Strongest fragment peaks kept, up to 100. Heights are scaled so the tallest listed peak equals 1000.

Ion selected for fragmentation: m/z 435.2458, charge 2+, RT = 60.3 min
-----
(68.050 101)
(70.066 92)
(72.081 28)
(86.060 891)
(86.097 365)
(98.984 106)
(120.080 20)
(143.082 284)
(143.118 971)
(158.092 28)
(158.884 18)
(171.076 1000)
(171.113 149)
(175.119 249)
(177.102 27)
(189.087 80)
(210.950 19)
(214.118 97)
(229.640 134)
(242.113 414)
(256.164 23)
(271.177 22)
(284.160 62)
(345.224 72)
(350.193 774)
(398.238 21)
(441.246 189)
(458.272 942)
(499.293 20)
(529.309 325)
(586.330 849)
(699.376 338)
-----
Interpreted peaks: 175.119 = y1 +R; 345.224 = y3 +GL; 458.272 = y4 +P(ox); 229.640 = y4^2; 529.309 = y5 +A; 586.330 = y6 +G; 699.376 = y7 +P(ox); 350.193 = y7^2; 171.113 = b2 +GL; 284.160 = b3 +P(ox); 158.092 = y1-NH3; 271.177 = y2-NH3; 441.246 = y4-NH3; 143.118 = a2; 256.164 = a3; 143.082 = int. P(ox)G-CO; 171.076 = int. P(ox)G; 242.113 = int. P(ox)GA; 70.066 = Imm-P; 86.097 = Imm-L/I
Shortlist:
#1 GLP(ox)GAP(ox)GLR | 0.90
Calculated mass: 868.4767 Da
Error: +0.4 ppm
Matched intensity: 84%
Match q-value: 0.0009
Organism: Homo sapiens
Residues whose order the peaks leave open: G1-L2, G7-L8

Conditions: The sample was sourced from Homo sapiens. The sample: material: nuclear extract of leukemia cells; treatment: IgG control pull-down; extract: BRD4 immunopurification, on-bead digest. For digestion, trypsin was used. The peptide ions were fragmented by HCD; the mass spectrometer was Q Exactive.